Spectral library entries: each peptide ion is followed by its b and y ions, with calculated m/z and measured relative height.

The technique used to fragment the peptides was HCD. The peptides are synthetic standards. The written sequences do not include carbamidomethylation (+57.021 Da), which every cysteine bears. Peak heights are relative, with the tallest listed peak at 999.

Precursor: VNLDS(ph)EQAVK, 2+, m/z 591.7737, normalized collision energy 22
pic 542.240 intensité 999 y9++
pic 969.429 intensité 699 y8
pic 214.119 intensité 659 b2
pic 856.345 intensité 320 y7
pic 147.113 intensité 300 y1
pic 327.203 intensité 190 b3
pic 741.318 intensité 120 y6
pic 317.218 intensité 100 y3
pic 1083.472 intensité 100 y9
pic 246.181 intensité 90 y2
pic 442.230 intensité 80 b4
pic 485.218 intensité 80 y8++
pic 1036.435 intensité 60 b9

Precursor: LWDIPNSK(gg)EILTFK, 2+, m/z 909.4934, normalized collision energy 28
pic 1290.705 intensité 999 y10
pic 415.198 intensité 939 b3
pic 645.856 intensité 390 y10++
pic 300.171 intensité 210 b2
pic 395.229 intensité 100 y3
pic 528.282 intensité 90 b4
pic 702.398 intensité 80 y11++
pic 1518.816 intensité 80 y12
pic 852.951 intensité 70 y13++
pic 508.313 intensité 60 y4
pic 1193.652 intensité 60 y9
pic 294.181 intensité 50 y2
pic 1079.609 intensité 50 y8
pic 1403.789 intensité 40 y11
pic 147.113 intensité 30 y1
pic 621.397 intensité 30 y5
pic 759.912 intensité 30 y12++
pic 597.330 intensité 20 y9++
pic 750.440 intensité 20 y6
pic 992.578 intensité 20 y7
pic 1423.758 intensité 20 b11

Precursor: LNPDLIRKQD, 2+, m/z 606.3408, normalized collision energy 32
pic 492.777 intensité 999 y8++
pic 984.547 intensité 470 y8
pic 228.134 intensité 180 b2
pic 772.468 intensité 120 y6
pic 549.799 intensité 110 y9++
pic 887.495 intensité 80 y7
pic 659.383 intensité 70 y5
pic 386.737 intensité 60 y6++
pic 546.299 intensité 50 y4
pic 444.251 intensité 40 y7++
pic 262.103 intensité 20 y2
pic 390.198 intensité 10 y3
pic 539.822 intensité 10 b9++
pic 950.578 intensité 10 b8

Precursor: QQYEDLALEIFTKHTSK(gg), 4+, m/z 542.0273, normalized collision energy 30
pic 659.362 intensité 999 y10++
pic 602.820 intensité 889 y9++
pic 694.880 intensité 769 y11++
pic 664.257 intensité 739 b5
pic 481.756 intensité 709 y7++
pic 538.298 intensité 579 y8++
pic 848.378 intensité 500 b7
pic 962.505 intensité 500 y7
pic 777.341 intensité 480 b6
pic 815.437 intensité 440 y6
pic 808.936 intensité 430 y13++
pic 261.156 intensité 390 y1
pic 348.188 intensité 260 y2
pic 586.294 intensité 230 y4
pic 257.124 intensité 210 b2
pic 751.422 intensité 180 y12++
pic 873.457 intensité 170 y14++
pic 714.389 intensité 150 y5
pic 1075.589 intensité 130 y8
pic 449.235 intensité 120 y3
pic 408.222 intensité 80 y6++
pic 420.188 intensité 80 b3
pic 549.230 intensité 80 b4
pic 1204.632 intensité 70 y9
pic 501.284 intensité 60 y12+++
pic 225.121 intensité 50 y3++
pic 357.698 intensité 50 y5++
pic 359.201 intensité 50 y8+++
pic 1090.505 intensité 50 b9

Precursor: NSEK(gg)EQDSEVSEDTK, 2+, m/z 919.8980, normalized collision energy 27
pic 1266.533 intensité 999 y11
pic 579.262 intensité 969 y5
pic 862.876 intensité 889 y14++
pic 1137.491 intensité 659 y10
pic 1009.432 intensité 619 y9
pic 894.405 intensité 519 y8
pic 248.160 intensité 500 y2
pic 754.839 intensité 490 y12++
pic 819.360 intensité 380 y13++
pic 678.330 intensité 370 y6
pic 573.263 intensité 320 b4
pic 1260.534 intensité 300 b10
pic 702.305 intensité 270 b5
pic 363.187 intensité 260 y3
pic 1508.671 intensité 190 y12
pic 807.373 intensité 180 y7
pic 202.082 intensité 170 b2
pic 492.230 intensité 170 y4
pic 945.391 intensité 140 b7
pic 331.125 intensité 130 b3
pic 830.364 intensité 130 b6
pic 1161.465 intensité 130 b9
pic 1591.635 intensité 120 b13
pic 147.113 intensité 90 y1
pic 1476.609 intensité 80 b12

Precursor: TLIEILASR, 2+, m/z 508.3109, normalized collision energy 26
pic 801.483 intensité 999 y7
pic 688.399 intensité 719 y6
pic 215.139 intensité 629 b2
pic 559.356 intensité 360 y5
pic 446.272 intensité 250 y4
pic 401.245 intensité 190 y7++
pic 333.188 intensité 140 y3
pic 328.223 intensité 120 b3
pic 457.266 intensité 120 b4
pic 570.350 intensité 50 b5
pic 262.151 intensité 40 y2
pic 457.787 intensité 20 y8++
pic 683.434 intensité 20 b6
pic 175.119 intensité 10 y1
pic 914.567 intensité 10 y8

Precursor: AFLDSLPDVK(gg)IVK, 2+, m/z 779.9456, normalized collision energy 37
pic 912.551 intensité 999 y7
pic 219.113 intensité 649 b2
pic 601.403 intensité 260 y4
pic 700.472 intensité 260 y5
pic 1227.694 intensité 140 y10
pic 147.113 intensité 100 y1
pic 1112.667 intensité 100 y9
pic 332.197 intensité 90 b3
pic 456.779 intensité 80 y7++
pic 1025.635 intensité 80 y8
pic 359.265 intensité 70 y3
pic 246.181 intensité 60 y2
pic 534.256 intensité 60 b5
pic 815.499 intensité 60 y6
pic 447.224 intensité 50 b4
pic 1340.778 intensité 40 y11

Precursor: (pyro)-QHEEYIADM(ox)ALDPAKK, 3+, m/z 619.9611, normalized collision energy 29
pic 443.298 intensité 999 y4
pic 670.247 intensité 789 b5
pic 783.331 intensité 440 b6
pic 671.409 intensité 400 y6
pic 507.183 intensité 390 b4
pic 742.446 intensité 380 y7
pic 558.325 intensité 360 y5
pic 249.098 intensité 340 b2
pic 969.395 intensité 280 b8
pic 445.244 intensité 230 y8++
pic 502.758 intensité 210 y9++
pic 222.152 intensité 190 y4++
pic 538.276 intensité 180 y10++
pic 558.719 intensité 160 b9++
pic 378.141 intensité 150 b3
pic 147.113 intensité 140 y1
pic 854.368 intensité 140 b7
pic 805.393 intensité 120 y14++
pic 275.208 intensité 100 y2
pic 1004.508 intensité 100 y9
pic 1187.467 intensité 90 b10
pic 594.818 intensité 80 y11++
pic 740.871 intensité 80 y13++
pic 889.481 intensité 80 y8
pic 1075.545 intensité 80 y10
pic 1116.430 intensité 80 b9
pic 676.350 intensité 70 y12++
pic 392.169 intensité 60 b6++
pic 427.688 intensité 60 b7++
pic 485.201 intensité 60 b8++
pic 371.727 intensité 50 y7++
pic 336.208 intensité 40 y6++
pic 1415.578 intensité 40 b12
pic 346.245 intensité 30 y3
pic 594.237 intensité 30 b10++
pic 279.666 intensité 10 y5++